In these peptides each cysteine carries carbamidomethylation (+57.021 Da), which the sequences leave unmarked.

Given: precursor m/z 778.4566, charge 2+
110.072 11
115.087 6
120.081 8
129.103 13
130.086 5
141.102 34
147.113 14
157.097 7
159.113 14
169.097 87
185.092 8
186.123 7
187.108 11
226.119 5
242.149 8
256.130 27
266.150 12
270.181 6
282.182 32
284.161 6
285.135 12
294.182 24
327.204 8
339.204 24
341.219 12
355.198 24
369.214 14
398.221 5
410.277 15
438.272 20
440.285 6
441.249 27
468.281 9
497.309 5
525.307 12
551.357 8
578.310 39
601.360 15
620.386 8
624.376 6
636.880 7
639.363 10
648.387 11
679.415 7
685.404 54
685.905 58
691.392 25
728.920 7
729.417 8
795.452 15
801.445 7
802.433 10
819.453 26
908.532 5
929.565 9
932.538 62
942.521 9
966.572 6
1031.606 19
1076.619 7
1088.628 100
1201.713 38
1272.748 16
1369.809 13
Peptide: VSPALGVLQLHFFK [0.99]
Molecular formula: C76H118N18O17
Mass error: +4.1 ppm
Share of listed intensity explained: 86%
Bonds covered: 13 of 13
From protein: tRNA wybutosine-synthesizing protein 4 (LCMT2, O60294)
Position in protein: 440-453
Measured neutral mass: 1554.899 Da
Fragment annotation: 147.113: y1; 294.182: y2; 441.249: y3; 578.310: y4; 691.392: y5; 819.453: y6; 932.538: y7; 1031.606: y8; 1088.628: y9; 1201.713: y10; 601.360: y10++; 1272.748: y11; 636.880: y11++; 1369.809: y12; 685.404: y12++; 728.920: y13++; 187.108: b2; 284.161: b3; 355.198: b4; 468.281: b5; 525.307: b6; 624.376: b7; 129.103: y1-H2O; 130.086: y1-NH3; 802.433: y6-NH3; 169.097: b2-H2O; 266.150: b3-H2O; 159.113: a2; 327.204: a4; 440.285: a5; 497.309: a6; 157.097: int(GV); 185.092: int(SP); 242.149: int(LQ); 256.130: int(SPA); 270.181: int(LGV); 282.182: int(PAL); 285.135: int(HF); 339.204: int(PALG); 341.219: int(VLQ); 369.214: int(SPAL); 398.221: int(LHF); 438.272: int(PALGV); 551.357: int(PALGVL); 110.072: immonium H; 120.081: immonium F; 685.905: y12++ isotope; 729.417: y13++ isotope

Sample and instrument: The origin of the sample is Homo sapiens. Fragmentation used: HCD.